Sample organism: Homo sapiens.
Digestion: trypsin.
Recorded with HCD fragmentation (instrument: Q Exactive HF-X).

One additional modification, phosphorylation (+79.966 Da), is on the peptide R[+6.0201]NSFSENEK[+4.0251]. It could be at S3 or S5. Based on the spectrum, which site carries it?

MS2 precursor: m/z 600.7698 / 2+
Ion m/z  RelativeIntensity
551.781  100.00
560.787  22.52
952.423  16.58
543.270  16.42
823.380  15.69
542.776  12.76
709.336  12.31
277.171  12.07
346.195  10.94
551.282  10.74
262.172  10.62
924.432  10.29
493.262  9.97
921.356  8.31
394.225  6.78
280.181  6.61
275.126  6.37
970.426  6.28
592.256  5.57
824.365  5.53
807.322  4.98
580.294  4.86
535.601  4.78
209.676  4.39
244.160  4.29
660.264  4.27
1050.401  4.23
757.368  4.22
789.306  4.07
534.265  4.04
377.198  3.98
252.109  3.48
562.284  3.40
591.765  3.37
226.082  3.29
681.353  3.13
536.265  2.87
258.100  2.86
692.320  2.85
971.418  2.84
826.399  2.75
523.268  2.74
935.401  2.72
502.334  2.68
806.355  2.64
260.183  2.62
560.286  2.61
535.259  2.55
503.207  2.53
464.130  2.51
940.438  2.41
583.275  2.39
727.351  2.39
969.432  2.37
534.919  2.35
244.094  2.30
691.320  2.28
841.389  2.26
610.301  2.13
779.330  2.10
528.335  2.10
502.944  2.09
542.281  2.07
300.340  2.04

A modification at S3 accounts for y5 at 610.301 and y6 at 757.368, whereas one at S5 does not. R[+6.0201]NS[+79.9663]FSENEK[+4.0251], with S3 as the site.

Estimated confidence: very strong
Assignments:
int EN-H2O	226.082
int EN	244.094
y2-H2O	262.172
b2	277.171
y2	280.181
b3-H3PO4	346.195
y3-NH3	377.198
y3	394.225
b4-H3PO4	493.262
y4	523.268
precursor-H3PO4++	551.781
b5-H3PO4	580.294
precursor-H2O++	591.765
precursor-NH3++	592.256
y5	610.301
b5-H2O	660.264
b6-H3PO4	709.336
y6	757.368
b6-H2O	789.306
b6	807.322
b7-H3PO4	823.380
b7	921.356
y8-H3PO4	940.438
b8-H3PO4	952.423
b8	1050.401